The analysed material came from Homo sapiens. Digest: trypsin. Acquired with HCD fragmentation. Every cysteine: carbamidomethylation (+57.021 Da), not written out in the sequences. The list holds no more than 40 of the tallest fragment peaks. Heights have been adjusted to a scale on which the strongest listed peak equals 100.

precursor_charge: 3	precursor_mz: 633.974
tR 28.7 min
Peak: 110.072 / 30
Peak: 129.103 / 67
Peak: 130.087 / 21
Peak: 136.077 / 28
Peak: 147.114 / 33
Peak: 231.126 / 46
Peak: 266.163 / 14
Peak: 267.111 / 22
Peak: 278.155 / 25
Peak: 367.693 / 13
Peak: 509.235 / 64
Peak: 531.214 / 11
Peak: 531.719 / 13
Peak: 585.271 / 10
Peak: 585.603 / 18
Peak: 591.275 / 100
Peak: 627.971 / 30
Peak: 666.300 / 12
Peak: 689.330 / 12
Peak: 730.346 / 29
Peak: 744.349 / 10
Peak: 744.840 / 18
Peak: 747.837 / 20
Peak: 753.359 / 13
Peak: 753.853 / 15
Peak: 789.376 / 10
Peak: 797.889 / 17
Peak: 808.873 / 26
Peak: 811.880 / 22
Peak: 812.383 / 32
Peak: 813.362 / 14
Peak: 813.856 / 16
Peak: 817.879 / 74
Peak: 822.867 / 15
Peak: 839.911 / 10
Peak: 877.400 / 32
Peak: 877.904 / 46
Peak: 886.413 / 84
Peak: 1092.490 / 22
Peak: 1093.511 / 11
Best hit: KHEQWVNEDRHYMK [0.99]
Chemical formula: C83H122N26O24S
Theoretical neutral mass: 1898.8846 Da
Matched intensity: 73%
From protein: Mitotic checkpoint serine/threonine-protein kinase BUB1 (BUB1, O43683)
Position in protein: 264-277
Species: Homo sapiens
Measured neutral mass: 1898.900 Da
Peak identities: 110.072 = Imm-H; 129.103 = y1-H2O; 130.087 = y1-NH3; 136.077 = Imm-Y; 147.114 = y1; 266.163 = b2; 267.111 = internal HE; 278.155 = y2; 367.693 = y5^2+; 591.275 = y13^3+; 627.971 = precursor-H2O^3+; 689.330 = y10^2+; 730.346 = b11^2+; 744.349 = y11-H2O^2+; 744.840 = y11-NH3^2+; 753.359 = y11^2+; 808.873 = y12-H2O^2+; 811.880 = b12^2+; 812.383 = b12^2+ M+1; 817.879 = y12^2+; 877.400 = b13^2+; 877.904 = y13-NH3^2+; 886.413 = y13^2+; 1092.490 = y8